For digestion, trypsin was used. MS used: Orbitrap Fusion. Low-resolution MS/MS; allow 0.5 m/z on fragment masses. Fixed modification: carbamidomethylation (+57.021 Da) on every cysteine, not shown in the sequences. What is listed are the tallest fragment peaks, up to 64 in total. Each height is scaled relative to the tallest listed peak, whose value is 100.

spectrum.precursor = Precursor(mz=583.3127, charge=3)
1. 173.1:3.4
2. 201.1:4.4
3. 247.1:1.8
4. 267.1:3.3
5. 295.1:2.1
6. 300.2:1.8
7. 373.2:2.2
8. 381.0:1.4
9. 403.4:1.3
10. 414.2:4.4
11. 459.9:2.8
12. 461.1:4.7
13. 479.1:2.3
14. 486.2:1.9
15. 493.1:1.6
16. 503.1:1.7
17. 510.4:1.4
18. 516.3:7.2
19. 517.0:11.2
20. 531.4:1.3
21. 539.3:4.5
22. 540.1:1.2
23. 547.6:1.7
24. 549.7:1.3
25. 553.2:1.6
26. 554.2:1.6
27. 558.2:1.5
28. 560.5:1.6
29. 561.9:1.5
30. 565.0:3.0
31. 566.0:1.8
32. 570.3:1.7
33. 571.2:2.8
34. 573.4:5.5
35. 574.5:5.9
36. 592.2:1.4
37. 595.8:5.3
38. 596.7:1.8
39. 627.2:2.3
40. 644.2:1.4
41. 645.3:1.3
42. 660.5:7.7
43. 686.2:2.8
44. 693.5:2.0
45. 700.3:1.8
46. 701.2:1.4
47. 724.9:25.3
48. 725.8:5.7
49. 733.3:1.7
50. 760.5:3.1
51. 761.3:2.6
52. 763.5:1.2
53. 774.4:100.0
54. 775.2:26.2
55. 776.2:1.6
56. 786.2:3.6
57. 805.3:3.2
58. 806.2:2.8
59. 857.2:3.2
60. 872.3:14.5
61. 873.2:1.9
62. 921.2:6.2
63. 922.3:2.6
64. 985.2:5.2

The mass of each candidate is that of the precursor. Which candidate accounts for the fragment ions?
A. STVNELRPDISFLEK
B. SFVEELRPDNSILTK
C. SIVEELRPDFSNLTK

Choice C, SIVEELRPDFSNLTK.

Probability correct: 99%
Ions assigned: [(539.3, "y9^2"), (595.8, "y10^2"), (660.5, "y11^2"), (724.9, "y12^2"), (774.4, "y13^2"), (517.0, "y13^3"), (201.1, "b2"), (414.2, "b7^2"), (173.1, "a2")]